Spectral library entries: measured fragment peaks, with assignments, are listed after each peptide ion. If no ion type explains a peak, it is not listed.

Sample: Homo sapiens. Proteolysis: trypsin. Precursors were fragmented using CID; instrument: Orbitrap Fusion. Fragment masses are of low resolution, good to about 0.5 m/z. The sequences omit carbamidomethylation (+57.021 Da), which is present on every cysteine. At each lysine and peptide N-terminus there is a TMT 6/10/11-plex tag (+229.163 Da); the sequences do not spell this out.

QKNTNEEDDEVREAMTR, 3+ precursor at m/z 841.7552
431.86 <60> [y7++]  478.26 <24> [y4]  487.26 <11> [y8-H2O++]  496.47 <93> [y8++]  523.17 <10> [b5++]  553.91 <100> [y9++]
587.33 <18> [b6++]  607.22 <17> [y5]  611.43 <35> [y10++]  651.88 <15> [b7++]  675.89 <34> [y11++]  709.69 <19> [b8++]
767.01 <49> [b9++]  783.87 <36> [b16+++]  1014.42 <10> [b13-H2O++]  1083.55 <12> [y16++]  1124.42 <11> [b15++]  1166.22 <50> [b16-H2O++]
1174.80 <47> [b16++]  1302.64 <14> [b7]  1417.70 <41> [b8]  1418.67 <20> [b8 isotope]  1532.76 <39> [b9]  1533.75 <16> [b9 isotope]
1661.80 <9> [b10]
ID confidence: almost certain, 99%

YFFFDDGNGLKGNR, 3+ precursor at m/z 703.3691
522.16 <5> [b2-H2O]  522.98 <100> [y8++]  571.68 <18> [y9-NH3++ or y9-H2O++]  580.51 <64> [y9++]  629.29 <13> [y10-NH3++ or y10-H2O++]  687.10 <25> [b3]
694.10 <9> [b10-H2O++]  834.29 <7> [b4]  858.28 <19> [y13++]  882.01 <8> [b11++]  949.22 <30> [b5]  950.17 <13> [b5 isotope]
967.60 <26> [b13++]  1064.25 <36> [b6]  1065.39 <15> [b6 isotope]
ID confidence: highly likely, 95%

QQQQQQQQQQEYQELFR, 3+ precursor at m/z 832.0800
322.18 <22> [y2]  564.22 <62> [y4]  627.86 <34> [b8++]  684.92 <13> [y10++]  692.10 <76> [y5]  742.34 <41> [b4]
748.67 <21> [y11++]  755.90 <49> [b10++]  813.21 <16> [y12++]  820.53 <69> [b11++]  855.23 <49> [y6]  856.28 <16> [y6 isotope]
870.37 <44> [b5]  901.95 <15> [b12++]  965.79 <13> [b13++]  984.19 <40> [y7]  985.36 <13> [y7 isotope]  998.17 <33> [b6]
999.29 <16> [b6 isotope]  1030.70 <100> [b14++]  1087.28 <37> [b15++]  1112.25 <31> [y8]  1113.09 <12> [y8 isotope]  1126.27 <25> [b7]
1127.31 <11> [b7 isotope]  1160.61 <54> [b16++]  1240.33 <19> [y9]  1254.40 <21> [b8]  1382.60 <16> [b9]
ID confidence: almost certain, 99%